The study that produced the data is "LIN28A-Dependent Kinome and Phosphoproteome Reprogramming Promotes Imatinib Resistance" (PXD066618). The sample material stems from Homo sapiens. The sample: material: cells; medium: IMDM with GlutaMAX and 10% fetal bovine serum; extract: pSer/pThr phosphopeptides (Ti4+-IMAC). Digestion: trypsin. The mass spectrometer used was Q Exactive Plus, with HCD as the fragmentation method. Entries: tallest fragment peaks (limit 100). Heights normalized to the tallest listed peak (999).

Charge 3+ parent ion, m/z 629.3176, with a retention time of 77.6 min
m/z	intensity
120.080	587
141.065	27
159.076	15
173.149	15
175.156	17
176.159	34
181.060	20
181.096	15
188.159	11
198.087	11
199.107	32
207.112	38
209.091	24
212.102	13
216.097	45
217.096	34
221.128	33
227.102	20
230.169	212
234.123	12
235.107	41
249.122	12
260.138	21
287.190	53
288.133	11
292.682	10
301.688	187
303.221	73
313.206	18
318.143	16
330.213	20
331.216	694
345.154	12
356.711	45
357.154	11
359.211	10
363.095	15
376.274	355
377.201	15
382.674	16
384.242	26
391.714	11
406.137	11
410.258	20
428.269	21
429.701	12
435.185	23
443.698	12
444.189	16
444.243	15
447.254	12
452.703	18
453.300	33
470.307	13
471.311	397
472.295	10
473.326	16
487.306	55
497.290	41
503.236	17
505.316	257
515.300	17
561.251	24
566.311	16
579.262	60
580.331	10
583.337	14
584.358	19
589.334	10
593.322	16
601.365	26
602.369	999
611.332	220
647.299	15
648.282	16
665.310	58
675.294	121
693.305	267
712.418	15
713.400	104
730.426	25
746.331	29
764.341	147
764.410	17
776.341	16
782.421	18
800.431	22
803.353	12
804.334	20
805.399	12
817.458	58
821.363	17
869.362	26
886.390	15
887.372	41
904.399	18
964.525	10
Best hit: (+229.16)-TPC(+47.98)NAGTFSQPEK(+229.16), probable, 90%
Modified residues: a TMT 6/10/11-plex tag on the N-terminus, trioxidation on C3 and a TMT 6/10/11-plex tag on K13; Chemical formula: C74[13C]8H130N18[15N]2O28S; Calculated mass: 1884.9293 Da; Mass error: +0.9 ppm; Intensity explained: 76%; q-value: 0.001; From protein: Mitotic checkpoint protein BUB3 (BUB3, O43684); Location: 127-139; Observed mass: 1884.931 Da; Order taken from the database: none
Annotation: 120.080 -> imm(F); 141.065 -> internal GT-H2O; 159.076 -> internal GT; 198.087 -> internal SQ-H2O; 199.107 -> internal PE-CO; 207.112 -> internal FS-CO; 209.091 -> internal PE-H2O; 216.097 -> internal SQ; 217.096 -> internal FS-H2O; 221.128 -> internal TF-CO; 227.102 -> internal PE; 230.169 -> whole tag; 235.107 -> internal FS; 249.122 -> internal TF; 292.682 -> y3-H2O++; 301.688 -> y3++; 303.221 -> a1; 331.216 -> b1; 356.711 -> y4-H2O++; 363.095 -> internal PC(+47.98)N; 376.274 -> y1; 410.258 -> b2-H2O; 428.269 -> b2; 487.306 -> y2-H2O; 505.316 -> y2; 561.251 -> b3-H2O; 579.262 -> b3; 584.358 -> y3-H2O; 602.369 -> y3; 665.310 -> a4; 675.294 -> b4-H2O; 693.305 -> b4; 712.418 -> y4-H2O; 713.400 -> y4-NH3; 730.426 -> y4; 746.331 -> b5-H2O; 764.341 -> b5; 800.431 -> y5-NH3; 803.353 -> b6-H2O; 804.334 -> b6-NH3; 817.458 -> y5; 821.363 -> b6; 904.399 -> b7-H2O; 964.525 -> y6